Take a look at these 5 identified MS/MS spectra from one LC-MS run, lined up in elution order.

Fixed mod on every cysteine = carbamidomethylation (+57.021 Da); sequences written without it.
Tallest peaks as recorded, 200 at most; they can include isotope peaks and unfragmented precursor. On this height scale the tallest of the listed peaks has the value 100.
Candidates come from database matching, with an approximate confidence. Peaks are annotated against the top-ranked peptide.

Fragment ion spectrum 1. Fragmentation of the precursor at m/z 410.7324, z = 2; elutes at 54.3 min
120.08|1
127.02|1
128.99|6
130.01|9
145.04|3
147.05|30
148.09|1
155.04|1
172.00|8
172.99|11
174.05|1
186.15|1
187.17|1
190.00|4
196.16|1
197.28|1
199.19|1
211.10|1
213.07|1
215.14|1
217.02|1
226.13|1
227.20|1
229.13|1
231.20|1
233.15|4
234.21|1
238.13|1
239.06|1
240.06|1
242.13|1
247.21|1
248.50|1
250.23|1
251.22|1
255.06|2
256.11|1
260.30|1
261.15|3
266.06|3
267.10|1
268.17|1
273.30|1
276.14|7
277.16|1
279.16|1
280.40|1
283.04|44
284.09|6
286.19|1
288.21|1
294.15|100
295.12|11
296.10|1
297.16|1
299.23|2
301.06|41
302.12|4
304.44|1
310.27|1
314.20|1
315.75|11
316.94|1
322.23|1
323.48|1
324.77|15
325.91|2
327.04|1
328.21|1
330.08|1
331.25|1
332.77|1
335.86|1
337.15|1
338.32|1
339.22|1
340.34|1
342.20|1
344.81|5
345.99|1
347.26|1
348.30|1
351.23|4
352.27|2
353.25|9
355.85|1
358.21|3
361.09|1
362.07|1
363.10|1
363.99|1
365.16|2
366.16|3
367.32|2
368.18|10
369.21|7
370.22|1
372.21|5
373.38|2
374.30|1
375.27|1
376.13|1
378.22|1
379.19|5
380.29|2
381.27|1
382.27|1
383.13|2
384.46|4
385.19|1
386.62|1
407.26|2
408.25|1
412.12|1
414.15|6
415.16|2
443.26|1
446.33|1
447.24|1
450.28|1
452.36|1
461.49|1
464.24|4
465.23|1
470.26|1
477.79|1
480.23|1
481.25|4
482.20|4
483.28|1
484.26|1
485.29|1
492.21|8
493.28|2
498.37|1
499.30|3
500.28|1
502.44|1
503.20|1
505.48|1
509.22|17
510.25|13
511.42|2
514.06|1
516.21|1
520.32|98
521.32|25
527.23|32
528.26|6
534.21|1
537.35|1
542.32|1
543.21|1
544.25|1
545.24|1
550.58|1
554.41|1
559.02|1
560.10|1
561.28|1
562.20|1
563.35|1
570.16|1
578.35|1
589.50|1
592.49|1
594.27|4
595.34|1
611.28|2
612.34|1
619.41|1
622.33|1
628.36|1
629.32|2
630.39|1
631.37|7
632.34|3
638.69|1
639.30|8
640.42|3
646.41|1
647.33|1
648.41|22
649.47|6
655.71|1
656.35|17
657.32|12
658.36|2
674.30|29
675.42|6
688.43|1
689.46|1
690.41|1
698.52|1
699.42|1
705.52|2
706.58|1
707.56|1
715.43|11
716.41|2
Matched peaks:
ion	m/z
y1-NH3	130.01
a2	145.04
y1	147.05
b2	172.99
y2-H2O	276.14
b3-H2O	283.04
y2	294.15
b3	301.06
y5(2+)	324.77
y6(2+)	353.25
b4	414.15
b4 iso1	415.16
b5-H2O	509.22
y4	520.32
y4 iso1	521.32
b5	527.23
b5 iso1	528.26
y5-NH3	631.37
y5-NH3 iso1	632.34
y5	648.41
y5 iso1	649.47
b6-H2O	656.35
b6	674.30
b6 iso1	675.42
Top hit: DGQILFK 99%
Cleavages seen: 6 of 6 | Species: Mesomycoplasma hyopneumoniae

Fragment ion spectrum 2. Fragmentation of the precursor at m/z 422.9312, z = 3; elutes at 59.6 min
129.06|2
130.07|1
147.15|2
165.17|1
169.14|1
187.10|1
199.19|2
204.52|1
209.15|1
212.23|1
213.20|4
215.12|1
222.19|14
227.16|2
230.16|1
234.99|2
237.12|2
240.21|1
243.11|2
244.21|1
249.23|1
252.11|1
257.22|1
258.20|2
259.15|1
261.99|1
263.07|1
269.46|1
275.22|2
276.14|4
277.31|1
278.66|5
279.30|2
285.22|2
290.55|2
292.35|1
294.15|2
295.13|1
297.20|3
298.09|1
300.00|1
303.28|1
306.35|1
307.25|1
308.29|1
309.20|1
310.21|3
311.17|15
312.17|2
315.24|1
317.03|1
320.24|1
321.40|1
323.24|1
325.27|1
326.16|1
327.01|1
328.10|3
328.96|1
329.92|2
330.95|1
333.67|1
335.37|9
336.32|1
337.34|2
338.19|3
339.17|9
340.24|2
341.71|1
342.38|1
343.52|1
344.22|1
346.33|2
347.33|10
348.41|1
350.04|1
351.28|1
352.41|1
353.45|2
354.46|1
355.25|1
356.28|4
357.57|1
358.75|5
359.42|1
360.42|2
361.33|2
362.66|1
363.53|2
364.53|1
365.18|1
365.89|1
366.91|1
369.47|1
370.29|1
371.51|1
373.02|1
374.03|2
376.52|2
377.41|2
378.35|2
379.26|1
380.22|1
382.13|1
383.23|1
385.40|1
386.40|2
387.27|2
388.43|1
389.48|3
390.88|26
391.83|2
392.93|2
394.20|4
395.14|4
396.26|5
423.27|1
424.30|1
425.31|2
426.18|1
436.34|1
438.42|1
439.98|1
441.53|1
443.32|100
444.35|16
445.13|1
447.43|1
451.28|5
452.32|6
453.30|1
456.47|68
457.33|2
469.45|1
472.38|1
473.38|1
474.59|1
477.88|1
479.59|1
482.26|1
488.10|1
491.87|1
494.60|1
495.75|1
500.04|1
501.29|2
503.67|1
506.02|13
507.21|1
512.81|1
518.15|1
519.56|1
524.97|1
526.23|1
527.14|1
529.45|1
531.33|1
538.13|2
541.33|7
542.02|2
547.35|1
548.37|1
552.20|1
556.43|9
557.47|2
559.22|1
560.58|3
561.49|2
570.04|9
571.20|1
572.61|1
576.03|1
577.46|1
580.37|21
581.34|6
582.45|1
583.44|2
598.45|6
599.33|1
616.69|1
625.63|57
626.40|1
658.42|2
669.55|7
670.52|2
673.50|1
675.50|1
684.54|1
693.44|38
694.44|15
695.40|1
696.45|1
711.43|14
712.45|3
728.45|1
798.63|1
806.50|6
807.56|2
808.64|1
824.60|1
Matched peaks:
ion	m/z
y1	147.15
y4(2+)	222.19
y6(2+)	335.37
b4-H2O	338.19
b4-NH3	339.17
b7-H2O(2+)	347.33
y7-H2O(2+)	390.88
y4-H2O	425.31
y4-H2O iso1	426.18
y4	443.32
y4 iso1	444.35
b5-H2O	451.28
y8(2+)	456.47
y9(2+)	506.02
y5	556.43
y5 iso1	557.47
y11(2+)	570.04
b6-H2O	580.37
b6	598.45
b6 iso1	599.33
y6	669.55
y6 iso1	670.52
b7-H2O	693.44
b7-H2O iso1	694.44
b7	711.43
b7 iso1	712.45
b8-H2O	806.50
b8-H2O iso1	807.56
Top hit: QGAVLELIPAKK 99%
Cleavages seen: 7 of 11 | Species: Mesomycoplasma hyopneumoniae

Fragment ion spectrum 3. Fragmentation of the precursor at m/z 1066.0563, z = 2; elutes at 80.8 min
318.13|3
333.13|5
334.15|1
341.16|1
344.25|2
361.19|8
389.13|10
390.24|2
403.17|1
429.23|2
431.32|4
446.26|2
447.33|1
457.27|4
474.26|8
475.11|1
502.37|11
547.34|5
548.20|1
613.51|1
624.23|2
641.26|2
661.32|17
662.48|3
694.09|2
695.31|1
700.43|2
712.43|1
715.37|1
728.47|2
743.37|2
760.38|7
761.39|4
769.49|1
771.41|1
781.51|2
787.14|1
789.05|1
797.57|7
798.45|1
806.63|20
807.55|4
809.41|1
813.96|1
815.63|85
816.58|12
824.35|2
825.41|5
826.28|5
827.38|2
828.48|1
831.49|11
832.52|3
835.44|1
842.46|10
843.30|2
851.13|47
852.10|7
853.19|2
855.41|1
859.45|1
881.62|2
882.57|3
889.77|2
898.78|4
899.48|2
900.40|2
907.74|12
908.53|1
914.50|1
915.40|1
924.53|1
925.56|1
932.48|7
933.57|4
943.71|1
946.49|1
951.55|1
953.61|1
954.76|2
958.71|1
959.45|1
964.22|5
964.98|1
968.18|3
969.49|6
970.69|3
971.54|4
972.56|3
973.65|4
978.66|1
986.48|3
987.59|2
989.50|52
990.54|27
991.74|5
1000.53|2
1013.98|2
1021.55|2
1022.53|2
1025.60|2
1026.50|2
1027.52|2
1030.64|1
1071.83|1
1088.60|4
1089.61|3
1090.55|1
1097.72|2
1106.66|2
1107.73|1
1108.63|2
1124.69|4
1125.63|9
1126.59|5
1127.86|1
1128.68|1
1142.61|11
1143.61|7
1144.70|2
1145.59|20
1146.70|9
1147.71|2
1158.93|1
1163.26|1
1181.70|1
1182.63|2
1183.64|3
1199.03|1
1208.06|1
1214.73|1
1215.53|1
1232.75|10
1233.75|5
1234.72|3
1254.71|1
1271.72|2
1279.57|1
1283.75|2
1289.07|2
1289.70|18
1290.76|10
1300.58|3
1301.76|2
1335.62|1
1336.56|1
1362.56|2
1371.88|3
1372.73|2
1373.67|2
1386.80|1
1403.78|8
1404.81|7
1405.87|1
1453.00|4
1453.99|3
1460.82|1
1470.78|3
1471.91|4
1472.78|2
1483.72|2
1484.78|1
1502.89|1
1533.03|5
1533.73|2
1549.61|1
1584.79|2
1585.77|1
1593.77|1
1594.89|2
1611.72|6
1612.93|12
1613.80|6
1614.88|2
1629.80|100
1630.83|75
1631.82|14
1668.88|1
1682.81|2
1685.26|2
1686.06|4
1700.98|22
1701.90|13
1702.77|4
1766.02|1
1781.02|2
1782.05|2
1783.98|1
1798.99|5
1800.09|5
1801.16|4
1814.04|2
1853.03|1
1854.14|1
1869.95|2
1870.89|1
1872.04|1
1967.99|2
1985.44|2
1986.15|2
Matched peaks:
ion	m/z
b3	318.13
y3	333.13
y4-NH3	429.23
b4	431.32
y4	446.26
a5	474.26
b5	502.37
y5	547.34
y5 iso1	548.20
y6	661.32
y6 iso1	662.48
b7	728.47
y7-NH3	743.37
y7	760.38
y7 iso1	761.39
y17-H2O(2+)	806.63
y17(2+)	815.63
b8-NH3	825.41
y8	831.49
y8 iso1	832.52
b8	842.46
b8 iso1	843.30
y18(2+)	851.13
b9-H2O	881.62
b9-NH3	882.57
b9	899.48
y19(2+)	907.74
y9	932.48
y9 iso1	933.57
y20(2+)	964.22
b10-NH3	969.49
b10-NH3 iso1	970.69
y10-H2O	971.54
b10	986.48
b10 iso1	987.59
y10	989.50
y10 iso1	990.54
b11-H2O	1025.60
y11	1088.60
y11 iso1	1089.61
b12-H2O	1124.69
b12-NH3	1125.63
b12-NH3 iso1	1126.59
b12	1142.61
b12 iso1	1143.61
y12	1145.59
y12 iso1	1146.70
y13	1232.75
y13 iso1	1233.75
y14	1289.70
y14 iso1	1290.76
b14	1300.58
b14 iso1	1301.76
y15	1403.78
y15 iso1	1404.81
b16	1470.78
b16 iso1	1471.91
b17	1584.79
b17 iso1	1585.77
y17	1629.80
y17 iso1	1630.83
y18	1700.98
y18 iso1	1701.90
b19-H2O	1781.02
b19	1798.99
b19 iso1	1800.09
b20	1869.95
b20 iso1	1870.89
Top hit: GFIIAPENGSGVGTAVNTIADK 99%
Cleavages seen: 18 of 21 | Species: Mesomycoplasma hyopneumoniae

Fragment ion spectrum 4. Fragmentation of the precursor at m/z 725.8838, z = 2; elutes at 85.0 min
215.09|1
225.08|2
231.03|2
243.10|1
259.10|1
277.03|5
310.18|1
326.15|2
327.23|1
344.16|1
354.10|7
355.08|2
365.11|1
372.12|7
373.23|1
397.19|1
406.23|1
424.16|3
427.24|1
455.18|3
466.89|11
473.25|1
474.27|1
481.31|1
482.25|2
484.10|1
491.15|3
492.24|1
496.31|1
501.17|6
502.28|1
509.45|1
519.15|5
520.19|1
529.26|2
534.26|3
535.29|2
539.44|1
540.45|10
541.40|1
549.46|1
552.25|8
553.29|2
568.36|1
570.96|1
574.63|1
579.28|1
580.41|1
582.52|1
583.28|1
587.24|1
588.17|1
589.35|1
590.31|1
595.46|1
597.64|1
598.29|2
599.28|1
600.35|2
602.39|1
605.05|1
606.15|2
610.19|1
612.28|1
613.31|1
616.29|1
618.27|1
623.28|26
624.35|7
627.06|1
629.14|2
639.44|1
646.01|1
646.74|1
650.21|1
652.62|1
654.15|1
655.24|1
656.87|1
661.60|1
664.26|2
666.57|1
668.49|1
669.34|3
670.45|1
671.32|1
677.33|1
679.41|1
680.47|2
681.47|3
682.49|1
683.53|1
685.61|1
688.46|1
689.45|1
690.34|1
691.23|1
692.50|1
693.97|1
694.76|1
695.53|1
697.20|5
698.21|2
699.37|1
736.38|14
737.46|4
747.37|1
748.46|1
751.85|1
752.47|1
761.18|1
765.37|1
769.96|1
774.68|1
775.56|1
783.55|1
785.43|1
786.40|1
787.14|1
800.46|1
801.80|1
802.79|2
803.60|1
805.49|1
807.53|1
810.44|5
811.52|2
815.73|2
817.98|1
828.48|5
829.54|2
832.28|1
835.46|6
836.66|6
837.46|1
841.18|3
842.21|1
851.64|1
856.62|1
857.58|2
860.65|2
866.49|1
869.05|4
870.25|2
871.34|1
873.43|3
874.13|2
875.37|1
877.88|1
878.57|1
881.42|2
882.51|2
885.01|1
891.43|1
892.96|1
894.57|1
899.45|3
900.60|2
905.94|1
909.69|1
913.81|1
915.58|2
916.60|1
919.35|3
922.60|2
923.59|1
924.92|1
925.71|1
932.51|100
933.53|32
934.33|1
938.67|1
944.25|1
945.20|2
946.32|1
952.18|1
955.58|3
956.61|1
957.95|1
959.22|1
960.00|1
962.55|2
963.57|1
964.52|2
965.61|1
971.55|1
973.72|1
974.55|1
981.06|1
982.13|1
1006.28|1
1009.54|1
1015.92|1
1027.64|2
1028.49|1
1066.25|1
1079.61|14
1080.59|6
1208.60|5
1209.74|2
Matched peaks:
ion	m/z
b2-H2O	225.08
b3-H2O	354.10
b3-H2O iso1	355.08
b3	372.12
b3 iso1	373.23
y3	424.16
y8(2+)	466.89
a4	491.15
b4-H2O	501.17
b4-H2O iso1	502.28
b4	519.15
b4 iso1	520.19
y4-H2O	534.26
y9(2+)	540.45
y4	552.25
y4 iso1	553.29
b5-H2O	598.29
y5	623.28
y5 iso1	624.35
y6	736.38
y6 iso1	737.46
b7-H2O	810.44
b7-H2O iso1	811.52
b7	828.48
b7 iso1	829.54
y7	835.46
b8-H2O	881.42
b8	899.45
b8 iso1	900.60
y8	932.51
y8 iso1	933.53
y9	1079.61
y9 iso1	1080.59
y10	1208.60
y10 iso1	1209.74
Top hit: ELEFPVLAQNYK 99%
Cleavages seen: 8 of 11 | Species: Mesomycoplasma hyopneumoniae

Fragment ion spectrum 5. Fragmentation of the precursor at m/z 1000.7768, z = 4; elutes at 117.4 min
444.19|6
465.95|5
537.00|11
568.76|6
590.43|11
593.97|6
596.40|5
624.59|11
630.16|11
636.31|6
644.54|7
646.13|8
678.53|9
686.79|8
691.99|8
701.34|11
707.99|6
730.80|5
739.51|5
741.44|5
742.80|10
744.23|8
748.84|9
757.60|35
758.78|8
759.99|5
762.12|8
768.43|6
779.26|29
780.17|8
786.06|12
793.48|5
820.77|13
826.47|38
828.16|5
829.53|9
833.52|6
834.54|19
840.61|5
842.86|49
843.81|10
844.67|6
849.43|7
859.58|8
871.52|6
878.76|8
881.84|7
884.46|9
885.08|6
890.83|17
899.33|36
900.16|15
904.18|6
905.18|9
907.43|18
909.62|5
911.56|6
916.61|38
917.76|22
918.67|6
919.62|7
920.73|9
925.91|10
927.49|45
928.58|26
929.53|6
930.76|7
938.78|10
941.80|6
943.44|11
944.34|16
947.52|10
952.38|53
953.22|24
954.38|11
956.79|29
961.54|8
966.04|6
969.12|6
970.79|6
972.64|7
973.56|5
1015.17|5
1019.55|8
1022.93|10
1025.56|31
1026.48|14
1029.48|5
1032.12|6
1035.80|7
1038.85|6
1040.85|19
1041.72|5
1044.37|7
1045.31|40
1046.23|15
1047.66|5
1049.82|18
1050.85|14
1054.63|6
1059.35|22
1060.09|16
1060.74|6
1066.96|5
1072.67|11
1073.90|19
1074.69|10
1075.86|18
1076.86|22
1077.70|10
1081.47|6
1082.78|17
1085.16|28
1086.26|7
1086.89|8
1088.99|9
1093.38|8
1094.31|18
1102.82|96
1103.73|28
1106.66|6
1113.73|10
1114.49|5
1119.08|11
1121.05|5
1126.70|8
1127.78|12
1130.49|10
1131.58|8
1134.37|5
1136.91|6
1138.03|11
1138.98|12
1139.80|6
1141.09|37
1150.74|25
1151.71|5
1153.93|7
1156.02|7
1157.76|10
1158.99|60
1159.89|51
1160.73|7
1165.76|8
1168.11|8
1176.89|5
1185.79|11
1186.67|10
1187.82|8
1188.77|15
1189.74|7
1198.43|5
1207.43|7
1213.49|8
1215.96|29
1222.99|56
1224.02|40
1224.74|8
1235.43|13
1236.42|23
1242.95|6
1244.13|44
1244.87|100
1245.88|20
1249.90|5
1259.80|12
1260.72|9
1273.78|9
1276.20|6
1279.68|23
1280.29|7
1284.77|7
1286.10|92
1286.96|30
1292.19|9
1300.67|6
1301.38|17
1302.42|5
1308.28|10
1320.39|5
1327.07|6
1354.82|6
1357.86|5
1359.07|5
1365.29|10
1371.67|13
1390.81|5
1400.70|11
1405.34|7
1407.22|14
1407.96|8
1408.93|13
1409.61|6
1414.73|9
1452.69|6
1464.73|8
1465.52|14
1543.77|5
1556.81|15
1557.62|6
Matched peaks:
ion	m/z
b10(2+)	537.00
b5	590.43
y5	624.59
y6	739.51
b14(2+)	757.60
b15(2+)	786.06
y7	826.47
b16(2+) or y15(2+)	842.86
b17(2+)	899.33
b8	916.61
b8 iso1	917.76
y8	927.49
y8 iso1	928.58
y17(2+)	952.38
b18(2+)	956.79
b29(3+)	1025.56
y19(2+)	1045.31
b20(2+)	1049.82
b10	1072.67
b21(2+)	1085.16
y20(2+)	1102.82
b22(2+) or y21(2+)	1158.99
b11	1185.79
b11 iso1	1186.67
y10	1188.77
y10 iso1	1189.74
y22(2+)	1215.96
b23(2+)	1222.99
y23(2+)	1244.13
y11	1259.80
y11 iso1	1260.72
b13	1400.70
y14	1556.81
y14 iso1	1557.62
Top hit: YRGVNPTQGVISQLGLIDSVAFKPSIANFTSDYQSVK 99%
Cleavages seen: 18 of 36 | Species: Mesomycoplasma hyopneumoniae

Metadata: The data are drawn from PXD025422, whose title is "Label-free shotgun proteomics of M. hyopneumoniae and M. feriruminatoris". Species listed for the study: Mesomycoplasma hyopneumoniae 232 and Mycoplasma feriruminatoris. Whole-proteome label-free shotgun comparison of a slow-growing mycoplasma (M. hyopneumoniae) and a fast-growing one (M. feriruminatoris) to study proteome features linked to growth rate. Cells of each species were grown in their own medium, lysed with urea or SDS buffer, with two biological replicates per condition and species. Peptides were generated by digestion with trypsin. MS instrument: LTQ Orbitrap Velos | fragmentation: CID. Expect fragment mass errors of up to 0.5 m/z.